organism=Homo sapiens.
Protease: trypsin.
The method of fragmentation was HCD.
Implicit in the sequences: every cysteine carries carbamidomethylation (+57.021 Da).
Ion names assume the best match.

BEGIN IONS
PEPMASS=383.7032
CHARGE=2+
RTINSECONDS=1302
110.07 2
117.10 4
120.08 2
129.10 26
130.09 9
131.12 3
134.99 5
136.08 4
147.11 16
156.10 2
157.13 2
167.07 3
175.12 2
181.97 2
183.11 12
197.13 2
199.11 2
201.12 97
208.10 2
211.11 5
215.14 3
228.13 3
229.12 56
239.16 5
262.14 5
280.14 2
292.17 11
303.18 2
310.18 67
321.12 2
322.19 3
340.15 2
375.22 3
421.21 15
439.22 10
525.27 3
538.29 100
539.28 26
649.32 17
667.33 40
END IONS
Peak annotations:
538.29	y4
201.12	a2
310.18	y2
229.12	b2
667.33	y5
129.10	y1-18
649.32	y5-18
147.11	y1
421.21	y3-18
292.17	y2-18
439.22	y3
130.09	y1-17
211.11	b2-18
136.08	immonium Y
Match: VQ(deam)VEYK
Chance of being right: 99%
Chemical formula: C35H55N7O12 | Precursor error: +1.3 ppm | Explained intensity: 82% | Bond coverage: 5 of 5